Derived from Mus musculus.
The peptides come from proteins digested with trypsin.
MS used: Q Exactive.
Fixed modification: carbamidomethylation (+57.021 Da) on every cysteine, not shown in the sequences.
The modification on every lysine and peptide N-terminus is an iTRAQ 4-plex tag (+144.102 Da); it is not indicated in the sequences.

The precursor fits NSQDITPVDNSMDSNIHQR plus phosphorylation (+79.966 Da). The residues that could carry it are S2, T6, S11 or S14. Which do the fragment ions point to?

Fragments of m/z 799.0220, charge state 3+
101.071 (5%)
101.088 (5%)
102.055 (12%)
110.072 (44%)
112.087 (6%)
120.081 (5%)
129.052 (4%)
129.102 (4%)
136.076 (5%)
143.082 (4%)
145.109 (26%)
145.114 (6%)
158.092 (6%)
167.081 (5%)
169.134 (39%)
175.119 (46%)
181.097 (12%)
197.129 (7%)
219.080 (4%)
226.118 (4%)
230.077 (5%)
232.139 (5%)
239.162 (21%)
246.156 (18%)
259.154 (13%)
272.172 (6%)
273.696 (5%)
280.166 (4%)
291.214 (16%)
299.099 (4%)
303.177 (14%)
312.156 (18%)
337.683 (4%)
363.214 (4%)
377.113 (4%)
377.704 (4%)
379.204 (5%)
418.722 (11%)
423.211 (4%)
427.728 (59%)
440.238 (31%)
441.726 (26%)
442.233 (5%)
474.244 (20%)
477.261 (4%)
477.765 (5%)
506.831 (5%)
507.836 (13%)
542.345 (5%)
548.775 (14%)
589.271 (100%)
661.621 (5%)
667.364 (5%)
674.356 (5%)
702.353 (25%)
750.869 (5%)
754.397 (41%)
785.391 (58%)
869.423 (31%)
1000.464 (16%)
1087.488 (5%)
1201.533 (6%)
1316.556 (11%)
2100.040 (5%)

The modified residue is T6: NSQDIT(+79.97)PVDNSMDSNIHQR. When tested against b3 at 474.244, b4 at 589.271 and b5 at 702.353, the placement at T6 holds and the placement at S2 does not. Localization to T6 is in line with y9 at 1087.488, y10 at 1201.533 and y11 at 1316.556; localization to S11 is not. T6 fits y6 at 754.397, y7 at 869.423 and y8 at 1000.464; the alternative, S14, fails to.

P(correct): 99%
Ion assignments:
Q immonium 101.071
H immonium 110.072
R-NH3 immonium 112.087
cleaved tag 145.109
y1-NH3 158.092
internal PV-CO 169.134
y1 175.119
internal PV 197.129
internal SM 219.080
internal DN 230.077
b1 259.154
y2 303.177
internal PVD 312.156
y6^2 377.704
y3-NH3 423.211
y3 440.238
b3 474.244
b4 589.271
y5 667.364
a5 674.356
b5 702.353
y6 754.397
b6-H3PO4 785.391
y7 869.423
y8 1000.464
y9 1087.488
y10 1201.533
y11 1316.556